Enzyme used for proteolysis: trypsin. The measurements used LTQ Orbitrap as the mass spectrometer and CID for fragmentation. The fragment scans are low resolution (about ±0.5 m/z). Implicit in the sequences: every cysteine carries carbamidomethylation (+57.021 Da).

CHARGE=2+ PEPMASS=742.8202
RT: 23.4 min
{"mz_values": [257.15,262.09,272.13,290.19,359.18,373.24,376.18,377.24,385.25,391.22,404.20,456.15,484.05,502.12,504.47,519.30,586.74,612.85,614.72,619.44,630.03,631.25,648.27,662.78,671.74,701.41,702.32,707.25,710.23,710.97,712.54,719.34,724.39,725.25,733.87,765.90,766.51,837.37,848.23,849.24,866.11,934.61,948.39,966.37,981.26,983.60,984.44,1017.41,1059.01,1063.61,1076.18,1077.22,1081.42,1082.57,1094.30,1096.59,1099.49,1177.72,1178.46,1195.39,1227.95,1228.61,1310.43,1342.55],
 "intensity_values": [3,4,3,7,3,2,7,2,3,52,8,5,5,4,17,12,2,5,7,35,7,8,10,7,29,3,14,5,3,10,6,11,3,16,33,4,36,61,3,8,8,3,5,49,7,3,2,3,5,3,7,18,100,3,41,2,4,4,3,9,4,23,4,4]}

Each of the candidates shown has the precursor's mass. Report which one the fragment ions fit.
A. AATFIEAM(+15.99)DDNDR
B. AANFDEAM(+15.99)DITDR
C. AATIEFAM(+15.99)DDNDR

Answer: B
The b and y ions that match come to 14 for A, 24 for B and 11 for C.

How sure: 0.99
Matched peaks:
290.19 → y2
391.22 → y3
504.47 → y4
619.44 → y5
766.51 → y6
837.37 → y7
966.37 → y8
1081.42 → y9
1228.61 → y10
1342.55 → y11
671.74 → y11 2+
257.15 → b3
404.20 → b4
519.30 → b5
648.27 → b6
719.34 → b7
866.11 → b8
981.26 → b9
1094.30 → b10
1195.39 → b11
1310.43 → b12
272.13 → y2-H2O
373.24 → y3-H2O
948.39 → y8-H2O
502.12 → b5-NH3
631.25 → b6-NH3
701.41 → b7-H2O
702.32 → b7-NH3
848.23 → b8-H2O
849.24 → b8-NH3
1178.46 → b11-NH3
376.18 → a4
733.87 → parent-H2O 2+
1082.57 → y9 M+1